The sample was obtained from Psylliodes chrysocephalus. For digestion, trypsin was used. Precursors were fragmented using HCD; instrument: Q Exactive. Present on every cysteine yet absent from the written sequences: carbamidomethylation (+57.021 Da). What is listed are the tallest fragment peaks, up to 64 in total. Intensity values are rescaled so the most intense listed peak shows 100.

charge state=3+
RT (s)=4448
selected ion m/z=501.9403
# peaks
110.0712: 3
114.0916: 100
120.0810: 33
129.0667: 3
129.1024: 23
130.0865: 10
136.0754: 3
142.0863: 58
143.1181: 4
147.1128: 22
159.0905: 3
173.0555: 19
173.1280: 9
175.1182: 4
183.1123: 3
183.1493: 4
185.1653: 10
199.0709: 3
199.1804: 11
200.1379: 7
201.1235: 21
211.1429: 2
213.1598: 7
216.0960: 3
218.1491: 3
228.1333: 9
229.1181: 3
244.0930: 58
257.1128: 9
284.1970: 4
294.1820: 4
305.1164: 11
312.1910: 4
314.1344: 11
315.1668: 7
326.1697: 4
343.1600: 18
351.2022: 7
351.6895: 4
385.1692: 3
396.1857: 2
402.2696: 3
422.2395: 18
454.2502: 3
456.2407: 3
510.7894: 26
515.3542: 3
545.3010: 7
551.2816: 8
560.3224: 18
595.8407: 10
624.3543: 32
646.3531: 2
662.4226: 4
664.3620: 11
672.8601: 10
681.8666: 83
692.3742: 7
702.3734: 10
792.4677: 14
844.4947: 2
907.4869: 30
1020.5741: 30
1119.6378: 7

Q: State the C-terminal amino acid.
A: Lysine, K.

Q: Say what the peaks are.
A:
114.0916 a1
120.0810 imm(F)
129.0667 int(GA)
129.1024 y1-H2O
130.0865 y1-NH3
142.0863 b1
147.1128 y1
173.0555 int(DG)
185.1653 int(VL-CO)
213.1598 int(VL)
228.1333 int(GAV)
229.1181 a2
244.0930 int(DGA)
257.1128 b2
284.1970 int(AVL)
294.1820 y2
314.1344 b3
343.1600 int(DGAV)
351.2022 y3
385.1692 b4
422.2395 y4
454.2502 y8++
510.7894 y9++
551.2816 y5
560.3224 y10++
595.8407 y11++
624.3543 y12++
646.3531 y6-H2O
664.3620 y6
672.8601 y13-H2O++
681.8666 y13++
792.4677 y7
907.4869 y8
1020.5741 y9
1119.6378 y10

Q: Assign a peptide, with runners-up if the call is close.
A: (+42.01)-VDGAVLDKLEAGFK (99%)